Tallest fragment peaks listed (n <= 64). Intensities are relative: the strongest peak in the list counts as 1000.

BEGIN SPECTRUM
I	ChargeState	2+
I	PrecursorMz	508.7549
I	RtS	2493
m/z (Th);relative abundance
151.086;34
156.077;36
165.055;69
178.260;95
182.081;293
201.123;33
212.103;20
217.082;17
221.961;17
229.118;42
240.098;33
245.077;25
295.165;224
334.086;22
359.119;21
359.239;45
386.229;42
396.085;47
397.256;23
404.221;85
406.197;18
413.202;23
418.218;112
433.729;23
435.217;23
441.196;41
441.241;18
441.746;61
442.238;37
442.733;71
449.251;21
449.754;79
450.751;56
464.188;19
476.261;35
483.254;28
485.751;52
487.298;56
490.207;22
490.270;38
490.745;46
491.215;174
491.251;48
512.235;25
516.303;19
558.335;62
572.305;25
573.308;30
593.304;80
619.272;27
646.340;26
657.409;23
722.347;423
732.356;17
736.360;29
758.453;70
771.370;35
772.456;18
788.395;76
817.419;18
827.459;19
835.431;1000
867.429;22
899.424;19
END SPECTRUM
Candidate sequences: {"VEQHVELY": "99%"}
Modified residues: none; Molecular formula: C46H69N11O15; Cleavages seen: 4 of 7; Protein match: Transforming growth factor beta-1 proprotein (TGFB1, P01137); Taxon: Homo sapiens; Observed mass: 1015.495 Da; Residues the ladder does not order: V1-E2, Q3-V5
Peak annotations:
- 182.081: y1
- 295.165: y2
- 788.395: y6
- 229.118: b2
- 593.304: b5
- 722.347: b6
- 835.431: b7
- 418.218: b7²⁺
- 406.197: y3-H2O
- 771.370: y6-NH3
- 899.424: y7-H2O
- 817.419: b7-H2O
- 201.123: a2
Likely interfering peptide: DENFILKH [z=2] - y1 156.077, b2 245.077, b3 359.119, y3 397.256, b5 619.272, y5 657.409, b6 732.356

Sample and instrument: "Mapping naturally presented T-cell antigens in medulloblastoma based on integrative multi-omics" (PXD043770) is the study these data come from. Material from Homo sapiens was analysed. The sample: material: brain tumor tissue; clinical group: medulloblastoma; extract: HLA class I immunoprecipitation (W6/32). The experiment did not involve protease digestion of the sample. Spectra were recorded on Orbitrap Fusion Lumos using CID fragmentation.